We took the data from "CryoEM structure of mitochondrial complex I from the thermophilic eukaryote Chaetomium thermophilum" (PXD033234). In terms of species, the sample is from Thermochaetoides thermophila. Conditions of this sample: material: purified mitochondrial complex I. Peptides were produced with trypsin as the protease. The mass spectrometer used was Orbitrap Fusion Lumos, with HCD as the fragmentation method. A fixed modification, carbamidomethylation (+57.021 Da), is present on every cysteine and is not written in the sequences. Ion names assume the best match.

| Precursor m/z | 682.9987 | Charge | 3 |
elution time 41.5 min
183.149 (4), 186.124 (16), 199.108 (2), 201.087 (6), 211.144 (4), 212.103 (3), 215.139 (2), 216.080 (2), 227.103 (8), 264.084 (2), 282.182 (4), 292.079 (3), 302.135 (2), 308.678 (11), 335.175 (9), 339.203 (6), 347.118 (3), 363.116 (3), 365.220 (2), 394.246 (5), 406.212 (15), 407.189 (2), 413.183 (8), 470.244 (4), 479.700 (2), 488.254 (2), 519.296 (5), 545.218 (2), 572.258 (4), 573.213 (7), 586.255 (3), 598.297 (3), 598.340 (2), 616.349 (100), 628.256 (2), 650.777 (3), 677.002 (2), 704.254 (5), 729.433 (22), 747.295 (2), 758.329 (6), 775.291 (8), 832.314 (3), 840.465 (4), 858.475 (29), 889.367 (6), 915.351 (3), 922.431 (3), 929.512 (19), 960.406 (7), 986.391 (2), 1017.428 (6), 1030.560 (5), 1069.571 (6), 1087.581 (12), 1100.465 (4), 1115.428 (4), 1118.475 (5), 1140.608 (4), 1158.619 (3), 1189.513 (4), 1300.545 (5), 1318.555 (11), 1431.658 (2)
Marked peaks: y3 +GMK (335.175); y4 +A (406.212); y5 +L (519.296); y6 +P (616.349); y6^2 (308.678); y7 +I (729.433); y7^2 (365.220); y8 +E (858.475); y9 +A (929.512); y10 +T (1030.560); y11 +G (1087.581); y12 +A (1158.619); b2 +GK (186.124); b5 +PEW (598.297); b6 +C (758.329); b7 +M (889.367); b8 +A (960.406); b9 +G (1017.428); b10 +T (1118.475); b11 +A (1189.513); b12 +E (1318.555); y8-H2O (840.465); y11-H2O (1069.571); y12-H2O (1140.608); y17-H2O^2 (922.431); b10-H2O (1100.465); b11-H2O^2 (586.255); b12-H2O (1300.545); b12-H2O^2 (650.777); parent-H2O^3 (677.002); int(IP-CO) (183.149); int(PE-CO) (199.108); int(AE) (201.087); int(IP) (211.144); int(PE) (227.103); int(CM-CO) (264.084); int(PLA) (282.182); int(CM) (292.079); int(TAE) (302.135); int(PLAG) (339.203); int(WC) (347.118); int(CMA) (363.116); int(PEW) (413.183); int(PLAGM) (470.244); int(PEWC) (573.213); int(PEWCM) (704.254); int(PEWCMA) (775.291)
Best hit: GKPEWCMAGTAEIPLAGMK
Estimated probability: 99%
PTMs: only the fixed ones
Chemical formula: C89H143N23O26S3
Matched intensity: 90%
Backbone bonds with an ion: 13 of 18
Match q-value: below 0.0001
Source protein: serine--tRNA ligase (CTHT_0007410, G0RYP4)
Residues the ladder does not order: G1-K2, P3-W5, G17-K19